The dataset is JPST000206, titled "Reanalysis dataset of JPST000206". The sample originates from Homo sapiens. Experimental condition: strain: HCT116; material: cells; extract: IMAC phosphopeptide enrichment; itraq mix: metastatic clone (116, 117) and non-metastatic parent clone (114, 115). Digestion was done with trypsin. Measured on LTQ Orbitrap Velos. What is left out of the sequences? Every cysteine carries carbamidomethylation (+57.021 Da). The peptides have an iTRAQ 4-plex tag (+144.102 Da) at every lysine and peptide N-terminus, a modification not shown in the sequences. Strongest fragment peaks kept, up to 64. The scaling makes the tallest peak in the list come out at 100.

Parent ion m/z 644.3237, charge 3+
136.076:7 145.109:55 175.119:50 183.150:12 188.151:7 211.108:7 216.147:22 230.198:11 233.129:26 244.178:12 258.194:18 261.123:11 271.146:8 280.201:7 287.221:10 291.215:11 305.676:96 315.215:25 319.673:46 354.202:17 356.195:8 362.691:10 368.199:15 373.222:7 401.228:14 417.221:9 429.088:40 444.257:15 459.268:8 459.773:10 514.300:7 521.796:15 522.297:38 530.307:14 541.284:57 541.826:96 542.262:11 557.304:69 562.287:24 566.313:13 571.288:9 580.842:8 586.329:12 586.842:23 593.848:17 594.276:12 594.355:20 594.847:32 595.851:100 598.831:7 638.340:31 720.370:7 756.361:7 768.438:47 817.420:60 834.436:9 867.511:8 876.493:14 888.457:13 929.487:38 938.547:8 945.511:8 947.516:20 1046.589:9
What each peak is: 175.119 = y1; 373.222 = y3; 557.304 = y5; 720.370 = y6; 817.420 = y7; 888.457 = y8; 401.228 = b3; 356.195 = y3-NH3; 541.284 = b5-H3PO4; 542.262 = internal PYPSP; 136.076 = imm Y; 145.109 = intact tag
Interpretation: GAQAS(+79.97)PPPIAPYPSPTR [0.99]
Modifications: phosphorylation on S5; Chemical formula: C81[13C]3H132N22[15N]O27P; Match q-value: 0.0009; Source protein: Inhibitor of nuclear factor kappa-B kinase subunit epsilon (IKBKE, Q14164); Residues: 660-676; Organism: Homo sapiens; Neutral mass: 1929.949 Da; Order not fixed by the main ion series: G1-Q3, A4-I9, P13-S14, P15-T16